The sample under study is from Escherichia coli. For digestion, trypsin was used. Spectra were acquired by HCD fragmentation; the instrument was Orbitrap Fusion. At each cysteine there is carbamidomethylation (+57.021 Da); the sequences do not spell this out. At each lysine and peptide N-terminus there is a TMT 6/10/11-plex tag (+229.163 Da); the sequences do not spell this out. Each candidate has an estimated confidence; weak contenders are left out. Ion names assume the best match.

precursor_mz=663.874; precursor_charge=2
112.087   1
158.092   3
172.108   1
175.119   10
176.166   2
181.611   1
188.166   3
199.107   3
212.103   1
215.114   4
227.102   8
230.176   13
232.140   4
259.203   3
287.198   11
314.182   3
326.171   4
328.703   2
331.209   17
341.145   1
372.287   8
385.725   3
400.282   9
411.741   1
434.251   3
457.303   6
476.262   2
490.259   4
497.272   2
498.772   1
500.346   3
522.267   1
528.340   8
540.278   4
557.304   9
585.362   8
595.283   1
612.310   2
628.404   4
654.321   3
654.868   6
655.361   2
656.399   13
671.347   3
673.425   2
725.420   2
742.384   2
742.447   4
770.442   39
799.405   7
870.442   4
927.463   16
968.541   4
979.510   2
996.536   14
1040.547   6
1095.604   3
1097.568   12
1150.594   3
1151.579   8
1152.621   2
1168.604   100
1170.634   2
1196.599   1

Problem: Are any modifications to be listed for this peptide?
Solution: Modifications to report: none.

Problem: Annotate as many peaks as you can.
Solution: 175.119 (y1 +R), 232.140 (y2 +G), 331.209 (y3 +V), 557.304 (y5 +PE), 671.347 (y6 +N), 742.384 (y7 +A), 799.405 (y8 +G), 870.442 (y9 +A), 927.463 (y10 +G), 1040.547 (y11 +L), 585.362 (b5), 656.399 (b6 +A), 770.442 (b7 +N), 996.536 (b9 +PE), 1095.604 (b10 +V), 1152.621 (b11 +G), 158.092 (y1-NH3), 215.114 (y2-NH3), 314.182 (y3-NH3), 540.278 (y5-NH3), 654.321 (y6-NH3), 979.510 (b9-NH3), 968.541 (a9), 654.868 (precursor-H2O++), 655.361 (precursor-NH3++), 199.107 (int. PE-CO), 212.103 (int. NP), 227.102 (int. PE), 326.171 (int. PEV), 341.145 (int. NPE), 112.087 (Imm-R-NH3)

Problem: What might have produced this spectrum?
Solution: GLGAGANPEVGR
ID confidence: 0.99

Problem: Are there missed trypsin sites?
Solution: There are none.